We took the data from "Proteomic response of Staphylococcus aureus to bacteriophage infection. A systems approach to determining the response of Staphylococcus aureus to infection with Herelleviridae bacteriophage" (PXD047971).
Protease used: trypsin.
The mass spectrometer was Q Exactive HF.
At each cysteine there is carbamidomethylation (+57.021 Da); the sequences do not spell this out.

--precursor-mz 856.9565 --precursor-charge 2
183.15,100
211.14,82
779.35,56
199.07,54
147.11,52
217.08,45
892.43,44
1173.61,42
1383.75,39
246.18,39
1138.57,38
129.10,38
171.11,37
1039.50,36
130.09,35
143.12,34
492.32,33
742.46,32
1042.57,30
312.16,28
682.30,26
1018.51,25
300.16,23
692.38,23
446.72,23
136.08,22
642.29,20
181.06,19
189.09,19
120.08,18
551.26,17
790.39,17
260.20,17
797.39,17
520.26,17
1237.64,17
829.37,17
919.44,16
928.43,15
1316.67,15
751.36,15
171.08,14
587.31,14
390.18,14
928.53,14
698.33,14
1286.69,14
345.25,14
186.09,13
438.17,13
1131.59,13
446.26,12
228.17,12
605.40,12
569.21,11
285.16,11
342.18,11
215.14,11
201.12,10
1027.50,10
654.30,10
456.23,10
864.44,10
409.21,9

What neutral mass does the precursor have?
1711.898 Da, which is the difference m/z − 1.00728 multiplied by 2.

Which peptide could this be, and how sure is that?
1) ESIPLMNADHIFVVK (near certain)

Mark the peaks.
  120.08 immonium F
  129.10 y1-H2O
  130.09 y1-NH3
  147.11 y1
  189.09 a2
  199.07 b2-H2O
  217.08 b2
  228.17 y2-H2O
  246.18 y2
  312.16 b3-H2O
  342.18 int(PLM)
  345.25 y3
  409.21 b4-H2O
  438.17 int(NADH)
  456.23 int(PLMN)
  492.32 y4
  587.31 y10^2+
  605.40 y5
  642.29 int(PLMNAD)
  692.38 y12^2+
  742.46 y6
  928.53 y8
  1042.57 y9
  1173.61 y10
  1286.69 y11
  1383.75 y12
Probable co-eluting peptide: GLEVGQIVESGAEADIK [z=2] - b2 171.11, y2 260.20, b3 300.16, y4 446.26, y8 790.39, y9 919.44, y10 1018.51, y11 1131.59, y13 1316.67